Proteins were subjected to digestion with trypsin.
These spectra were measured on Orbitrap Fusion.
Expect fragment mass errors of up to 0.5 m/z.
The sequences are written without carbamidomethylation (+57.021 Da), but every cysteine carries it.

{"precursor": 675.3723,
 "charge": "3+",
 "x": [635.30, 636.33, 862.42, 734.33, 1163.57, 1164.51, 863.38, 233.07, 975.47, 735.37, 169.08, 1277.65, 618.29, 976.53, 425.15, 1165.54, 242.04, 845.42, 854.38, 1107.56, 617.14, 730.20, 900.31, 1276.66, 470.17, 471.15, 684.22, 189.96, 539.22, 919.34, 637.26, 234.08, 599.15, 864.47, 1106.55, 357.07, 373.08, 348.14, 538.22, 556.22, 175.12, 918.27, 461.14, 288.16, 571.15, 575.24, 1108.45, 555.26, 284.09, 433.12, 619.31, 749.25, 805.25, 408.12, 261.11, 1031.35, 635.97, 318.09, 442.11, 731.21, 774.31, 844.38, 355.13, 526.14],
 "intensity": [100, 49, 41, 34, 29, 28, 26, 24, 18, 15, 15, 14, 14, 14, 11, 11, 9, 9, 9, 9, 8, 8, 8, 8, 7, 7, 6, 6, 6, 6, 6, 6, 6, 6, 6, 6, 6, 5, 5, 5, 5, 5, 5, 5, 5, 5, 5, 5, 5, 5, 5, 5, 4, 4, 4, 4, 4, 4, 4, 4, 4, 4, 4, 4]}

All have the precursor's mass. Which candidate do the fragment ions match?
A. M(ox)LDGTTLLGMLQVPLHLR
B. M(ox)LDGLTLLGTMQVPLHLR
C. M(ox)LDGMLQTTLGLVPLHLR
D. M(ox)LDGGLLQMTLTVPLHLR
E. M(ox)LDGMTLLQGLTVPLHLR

M(ox)LDGTTLLGMLQVPLHLR, option A. Compare the matched b and y ions: 15 for A, 11 for B, 11 for C, 11 for D and 10 for E.

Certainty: 99%
Peak identities: {"y(1)": 175.12, "y(2)": 288.16, "y(3)": 425.15, "y(4)": 538.22, "y(5)": 635.30, "y(6)": 734.33, "y(7)": 862.42, "y(8)": 975.47, "y(9)": 1106.55, "y(10)": 1163.57, "y(11)": 1276.66, "b(2)": 261.11, "b(4)": 433.12, "b(9)": 918.27, "y(3)-NH3": 408.12, "y(5)-NH3": 618.29, "y(7)-H2O": 844.38, "y(7)-NH3": 845.42, "b(6)-H2O": 617.14, "b(7)-H2O": 730.20, "b(10)-H2O": 1031.35, "a(2)": 233.07, "a(3)": 348.14, "y(5)-NH3 13C": 619.31, "b(7)-H2O 13C": 731.21, "y(6) 13C": 735.37, "y(7) 13C": 863.38, "y(8) 13C": 976.53}